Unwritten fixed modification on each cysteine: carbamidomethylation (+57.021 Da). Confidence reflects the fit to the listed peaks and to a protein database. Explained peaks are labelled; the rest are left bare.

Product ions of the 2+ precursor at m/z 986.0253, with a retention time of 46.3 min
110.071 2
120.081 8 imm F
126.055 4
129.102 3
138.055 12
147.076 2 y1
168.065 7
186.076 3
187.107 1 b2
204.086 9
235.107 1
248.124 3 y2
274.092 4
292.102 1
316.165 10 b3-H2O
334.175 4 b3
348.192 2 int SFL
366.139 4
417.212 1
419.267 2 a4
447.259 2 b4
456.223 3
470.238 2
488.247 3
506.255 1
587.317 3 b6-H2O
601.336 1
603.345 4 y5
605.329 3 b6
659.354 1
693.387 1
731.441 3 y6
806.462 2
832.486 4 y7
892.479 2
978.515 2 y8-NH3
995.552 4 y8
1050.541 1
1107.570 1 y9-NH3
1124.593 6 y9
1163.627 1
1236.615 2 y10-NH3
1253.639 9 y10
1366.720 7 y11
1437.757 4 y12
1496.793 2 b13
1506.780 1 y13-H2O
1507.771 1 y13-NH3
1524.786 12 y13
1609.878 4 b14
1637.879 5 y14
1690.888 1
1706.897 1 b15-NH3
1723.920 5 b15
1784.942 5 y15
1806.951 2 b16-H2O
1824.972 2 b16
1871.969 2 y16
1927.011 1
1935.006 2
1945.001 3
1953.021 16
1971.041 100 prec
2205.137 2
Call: VSFLSALEEYTKKLNTQ (0.99)
Mods: none
Calculated monoisotopic mass: 1970.0361 Da
Precursor mass error: -0.0 ppm
Share of listed intensity explained: 71%
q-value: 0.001
From protein: Apolipoprotein A-I (APOA1, P02647)
Residues: 251-267
Protein's organism: Homo sapiens
Measured neutral mass: 1970.036 Da

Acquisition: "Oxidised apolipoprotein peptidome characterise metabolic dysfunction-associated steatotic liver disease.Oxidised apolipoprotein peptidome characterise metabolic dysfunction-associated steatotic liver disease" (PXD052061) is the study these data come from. Species: Homo sapiens. Experimental condition: material: serum. Digestion protocol: none (no protease). The instrument in this experiment was Q Exactive.